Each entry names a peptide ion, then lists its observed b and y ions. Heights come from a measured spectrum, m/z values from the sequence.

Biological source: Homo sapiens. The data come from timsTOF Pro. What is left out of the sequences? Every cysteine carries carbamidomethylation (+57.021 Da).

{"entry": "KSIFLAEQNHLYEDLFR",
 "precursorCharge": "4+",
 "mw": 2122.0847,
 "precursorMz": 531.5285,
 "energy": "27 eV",
 "moz": [322.187, 546.777, 767.868, 476.287, 435.271, 329.218, 589.371, 732.349, 789.451, 1206.590, 660.408, 955.488, 1092.547, 842.404, 459.258],
 "int": [1000, 890, 848, 704, 627, 602, 593, 525, 517, 508, 475, 466, 288, 254, 85],
 "assignment": ["y2", "y8²⁺", "y12²⁺", "b4", "y3", "b3", "b5", "y11²⁺", "b7", "y9", "b6", "y7", "y8", "y6", "b8²⁺"]}

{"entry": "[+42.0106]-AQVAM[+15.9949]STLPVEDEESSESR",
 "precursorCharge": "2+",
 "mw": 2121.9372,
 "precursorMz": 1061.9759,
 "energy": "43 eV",
 "moz": [565.258, 823.343, 559.254, 412.219, 478.226, 694.300, 1376.618, 1564.697, 938.370, 341.182, 1263.534, 646.286, 747.334, 860.418],
 "int": [1000, 847, 825, 817, 737, 671, 584, 467, 460, 438, 423, 285, 197, 182],
 "assignment": ["y5", "y7", "b5", "b4", "y4", "y6", "y12", "y14", "y8", "b3", "y11", "b6", "b7", "b8"]}

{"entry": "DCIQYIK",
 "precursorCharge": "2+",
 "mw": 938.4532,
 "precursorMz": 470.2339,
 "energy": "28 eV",
 "moz": [423.260, 276.065, 664.403, 680.271, 551.319, 389.149, 260.197, 517.208, 824.433],
 "int": [1000, 706, 692, 671, 555, 507, 486, 356, 205],
 "assignment": ["y3", "b2", "y5", "b5", "y4", "b3", "y2", "b4", "y6"]}

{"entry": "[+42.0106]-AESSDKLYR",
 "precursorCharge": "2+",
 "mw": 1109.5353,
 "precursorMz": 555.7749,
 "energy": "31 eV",
 "moz": [781.420, 579.361, 868.452, 451.266, 338.182, 694.388, 243.098, 997.495, 330.130, 773.368],
 "int": [1000, 987, 775, 625, 580, 534, 449, 228, 182, 160],
 "assignment": ["y6", "y4", "y7", "y3", "y2", "y5", "b2", "y8", "b3", "b7"]}

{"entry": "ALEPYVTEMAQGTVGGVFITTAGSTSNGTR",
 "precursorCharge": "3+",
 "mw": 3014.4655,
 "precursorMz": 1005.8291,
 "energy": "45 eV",
 "moz": [951.449, 1052.497, 574.287, 779.364, 534.263, 333.188, 314.171, 1525.760, 1312.649, 850.401, 1034.486, 635.311, 722.343, 903.446, 673.356, 1165.581, 774.403, 447.231],
 "int": [1000, 947, 863, 863, 852, 832, 800, 716, 684, 621, 589, 558, 558, 484, 453, 389, 253, 232],
 "assignment": ["y10", "y11", "b5", "y8", "y5", "y3", "b3", "y16", "y13", "y9", "b9", "y6", "y7", "b8", "b6", "y12", "b7", "y4"]}

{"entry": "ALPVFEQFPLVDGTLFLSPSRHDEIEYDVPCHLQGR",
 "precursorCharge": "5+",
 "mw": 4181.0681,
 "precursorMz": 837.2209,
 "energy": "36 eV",
 "moz": [385.690, 434.216, 1204.574, 1012.474, 610.342, 360.199, 282.181, 483.751, 541.264, 1142.625, 785.419, 622.796, 867.425, 1029.540, 1081.521, 657.361, 381.250, 770.373, 808.380, 966.494, 1385.174, 932.488, 1148.032, 473.283, 528.318],
 "int": [1000, 856, 767, 747, 630, 616, 548, 507, 486, 459, 452, 438, 411, 411, 370, 356, 315, 308, 288, 288, 267, 226, 199, 164, 62],
 "assignment": ["y6²⁺", "y7²⁺", "y20²⁺", "y16²⁺", "y5", "y3", "b3", "y8²⁺", "y9²⁺", "b10", "b7", "y10²⁺", "y7", "b9", "y9", "b6", "b4", "y6", "y13²⁺", "y8", "y23²⁺", "b8", "y19²⁺", "y4", "b5"]}